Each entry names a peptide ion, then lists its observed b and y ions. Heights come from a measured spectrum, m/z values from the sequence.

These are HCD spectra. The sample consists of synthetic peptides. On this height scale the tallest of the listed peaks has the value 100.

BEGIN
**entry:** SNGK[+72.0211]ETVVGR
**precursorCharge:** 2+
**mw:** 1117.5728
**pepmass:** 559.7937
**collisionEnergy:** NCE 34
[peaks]
175.119; 16 [y1]
202.082; 20 [b2]
232.140; 33 [y2]
259.104; 16 [b3]
331.209; 33 [y3]
430.277; 21 [y4]
430.745; 4 [y7 2+]
459.220; 3 [b4]
459.256; 1 [y8 2+]
531.325; 62 [y5]
588.262; 1 [b5]
660.367; 100 [y6]
788.378; 1 [b7]
860.484; 22 [y7]
917.505; 64 [y8]
1031.548; 1 [y9]
END

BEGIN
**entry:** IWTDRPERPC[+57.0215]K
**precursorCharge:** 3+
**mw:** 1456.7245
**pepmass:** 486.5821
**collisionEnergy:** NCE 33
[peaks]
147.113; 6 [y1]
300.171; 3 [b2]
404.196; 5 [y3]
471.751; 19 [y7 2+]
516.245; 11 [b4]
529.264; 4 [y8 2+]
560.297; 3 [y4]
579.788; 76 [y9 2+]
672.828; 100 [y10 2+]
786.393; 11 [y6]
END

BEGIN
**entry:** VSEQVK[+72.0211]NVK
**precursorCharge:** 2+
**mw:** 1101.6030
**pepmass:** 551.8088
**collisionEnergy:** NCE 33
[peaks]
147.113; 31 [y1]
187.108; 30 [b2]
246.181; 10 [y2]
316.150; 3 [b3]
330.208; 5 [y5 2+]
360.224; 39 [y3]
394.237; 6 [y6 2+]
444.209; 16 [b4]
458.759; 1 [y7 2+]
502.275; 3 [y8 2+]
560.340; 90 [y4]
659.409; 71 [y5]
787.467; 58 [y6]
857.436; 8 [b7]
916.510; 64 [y7]
956.505; 2 [b8]
1003.542; 100 [y8]
END

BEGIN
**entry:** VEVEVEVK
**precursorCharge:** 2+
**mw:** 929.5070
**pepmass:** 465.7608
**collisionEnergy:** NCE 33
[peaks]
147.113; 100 [y1]
229.118; 22 [b2]
246.181; 22 [y2]
328.187; 22 [b3]
375.224; 41 [y3]
474.292; 62 [y4]
556.298; 4 [b5]
702.403; 59 [y6]
END

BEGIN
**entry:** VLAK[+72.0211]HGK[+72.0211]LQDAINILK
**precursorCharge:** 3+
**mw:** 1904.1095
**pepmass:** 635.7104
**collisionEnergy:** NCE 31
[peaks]
147.113; 66 [y1]
187.144; 6 [y3 2+]
213.160; 83 [b2]
244.166; 14 [y4 2+]
260.197; 44 [y2]
284.197; 5 [b3]
300.708; 1 [y5 2+]
339.700; 7 [b6 2+]
373.281; 17 [y3]
439.758; 26 [b7 2+]
457.769; 1 [y8 2+]
484.313; 2 [b4]
487.324; 36 [y4]
496.300; 17 [b8 2+]
514.311; 5 [y9 2+]
560.330; 6 [b9 2+]
600.408; 25 [y5]
614.369; 15 [y10 2+]
617.843; 12 [b10 2+]
621.372; 10 [b5]
653.362; 12 [b11 2+]
671.445; 43 [y6]
678.393; 12 [b6]
709.904; 2 [b12 2+]
711.409; 39 [y12 2+]
766.925; 1 [b13 2+]
786.472; 71 [y7]
811.467; 16 [y13 2+]
823.467; 8 [b14 2+]
846.986; 100 [y14 2+]
878.509; 35 [b7]
903.528; 42 [y15 2+]
914.531; 37 [y8]
991.594; 25 [b8]
1027.615; 22 [y9]
1119.652; 4 [b9]
1227.731; 1 [y10]
1234.679; 2 [b10]
1284.752; 25 [y11]
1305.716; 2 [b11]
1418.800; 3 [b12]
1421.811; 8 [y12]
1532.843; 2 [b13]
END